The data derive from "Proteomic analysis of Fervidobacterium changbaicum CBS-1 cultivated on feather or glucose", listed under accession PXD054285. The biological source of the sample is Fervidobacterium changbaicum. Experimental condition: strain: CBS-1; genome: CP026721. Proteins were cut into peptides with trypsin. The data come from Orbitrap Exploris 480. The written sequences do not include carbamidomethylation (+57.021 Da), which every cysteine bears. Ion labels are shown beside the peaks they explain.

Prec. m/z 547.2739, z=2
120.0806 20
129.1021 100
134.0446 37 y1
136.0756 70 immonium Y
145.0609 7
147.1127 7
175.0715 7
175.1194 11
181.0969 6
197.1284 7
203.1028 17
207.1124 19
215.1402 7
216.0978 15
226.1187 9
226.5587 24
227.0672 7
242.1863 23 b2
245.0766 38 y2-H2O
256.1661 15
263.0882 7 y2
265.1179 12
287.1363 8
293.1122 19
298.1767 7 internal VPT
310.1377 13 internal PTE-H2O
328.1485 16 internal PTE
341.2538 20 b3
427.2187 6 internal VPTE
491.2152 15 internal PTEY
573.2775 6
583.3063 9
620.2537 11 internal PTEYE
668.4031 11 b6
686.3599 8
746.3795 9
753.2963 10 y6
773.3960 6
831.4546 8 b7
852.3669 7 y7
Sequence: LKVPTEYED [98%]
Formula: C49H76N10O18 | Calculated monoisotopic mass: 1092.5339 Da | Precursor mass error: -0.6 ppm | Matched intensity: 46% | Bond coverage: 5 of 8 | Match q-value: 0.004 | Organism: Fervidobacterium changbaicum | Neutral mass: 1092.533 Da | Order taken from the database: L1-K2, P4-E6